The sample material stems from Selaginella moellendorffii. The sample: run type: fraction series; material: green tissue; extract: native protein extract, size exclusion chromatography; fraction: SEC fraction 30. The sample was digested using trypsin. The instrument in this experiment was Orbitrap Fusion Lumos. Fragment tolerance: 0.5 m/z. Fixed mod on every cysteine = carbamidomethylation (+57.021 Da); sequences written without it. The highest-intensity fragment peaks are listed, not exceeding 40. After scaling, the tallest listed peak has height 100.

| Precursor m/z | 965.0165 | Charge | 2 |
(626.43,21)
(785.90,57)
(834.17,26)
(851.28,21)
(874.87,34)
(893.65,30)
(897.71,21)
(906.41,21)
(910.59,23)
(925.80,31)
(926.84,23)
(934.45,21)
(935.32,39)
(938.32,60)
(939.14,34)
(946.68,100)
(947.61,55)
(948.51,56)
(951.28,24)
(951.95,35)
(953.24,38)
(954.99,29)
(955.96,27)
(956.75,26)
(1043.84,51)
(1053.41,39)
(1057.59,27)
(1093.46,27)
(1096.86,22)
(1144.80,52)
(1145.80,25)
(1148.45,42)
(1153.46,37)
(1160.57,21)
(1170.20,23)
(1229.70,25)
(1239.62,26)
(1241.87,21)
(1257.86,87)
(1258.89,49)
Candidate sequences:
1. DLQDSIITSYVYAISLK	90%
Mods: none; Elemental formula: C88H141N19O29; Intensity explained: 20%; Backbone bonds with an ion: 4 of 16; Order taken from the database: D1-L2, Q3-I6, S9-K17
Fragment ions: 1257.86 (y11), 1144.80 (y10), 1043.84 (y9), 1258.89 (y11 13C), 1145.80 (y10 13C), 851.28 (y15++)